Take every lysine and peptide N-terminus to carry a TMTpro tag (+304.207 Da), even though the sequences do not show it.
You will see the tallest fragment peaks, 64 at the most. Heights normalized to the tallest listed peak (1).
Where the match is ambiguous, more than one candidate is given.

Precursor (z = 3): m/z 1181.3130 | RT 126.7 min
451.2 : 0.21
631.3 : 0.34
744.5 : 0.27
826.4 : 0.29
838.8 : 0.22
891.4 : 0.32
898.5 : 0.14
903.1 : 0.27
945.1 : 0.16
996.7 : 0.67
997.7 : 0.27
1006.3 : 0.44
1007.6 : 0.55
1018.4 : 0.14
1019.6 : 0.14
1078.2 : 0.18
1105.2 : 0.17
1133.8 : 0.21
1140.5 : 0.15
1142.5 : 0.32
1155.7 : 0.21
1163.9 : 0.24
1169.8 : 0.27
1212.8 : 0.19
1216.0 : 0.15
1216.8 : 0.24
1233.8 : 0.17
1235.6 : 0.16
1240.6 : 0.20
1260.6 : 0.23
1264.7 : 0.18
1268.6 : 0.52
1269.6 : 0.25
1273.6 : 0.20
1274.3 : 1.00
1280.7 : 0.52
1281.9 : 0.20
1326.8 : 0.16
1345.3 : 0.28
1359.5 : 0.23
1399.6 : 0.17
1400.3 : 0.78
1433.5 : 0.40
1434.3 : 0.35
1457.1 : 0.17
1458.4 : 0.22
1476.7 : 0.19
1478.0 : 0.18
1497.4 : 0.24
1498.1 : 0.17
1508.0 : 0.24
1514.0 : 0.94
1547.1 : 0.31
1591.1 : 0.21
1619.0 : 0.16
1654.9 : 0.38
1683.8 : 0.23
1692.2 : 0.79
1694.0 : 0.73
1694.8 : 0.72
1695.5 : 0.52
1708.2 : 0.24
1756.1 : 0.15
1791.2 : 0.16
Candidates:
1. NVLIFDLGGGTFDVSILTIEDGIFEVK + a sodium ion in place of a proton (+21.982 Da) (site open): 0.40
Annotated peaks: 996.7 -> y6; 1268.6 -> y21++; 1006.3 -> b6; 631.3 -> b3; 891.4 -> b5; 826.4 -> y4; 997.7 -> y6 isotope; 744.5 -> b4; 451.2 -> y1; 1273.6 -> b21++ or b10-NH3; 1476.7 -> y10; 1264.7 -> b21-H2O++; 1399.6 -> y23++; 1233.8 -> b9; 945.1 -> y14++; 1140.5 -> b19++

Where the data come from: The material is from Mus musculus. Sample conditions: strain: E14 embryonic stem cells, DPY30-mAID; material: cells; extract: immunoprecipitate; mixed conditions: vehicle (DMSO) 0 h and auxin 8 h; anti-RNA polymerase II and IgG control pull-downs. The proteins were cleaved with trypsin. Run on Orbitrap Fusion Lumos, fragmented with CID. MS2 resolution: low (0.5 m/z tolerance).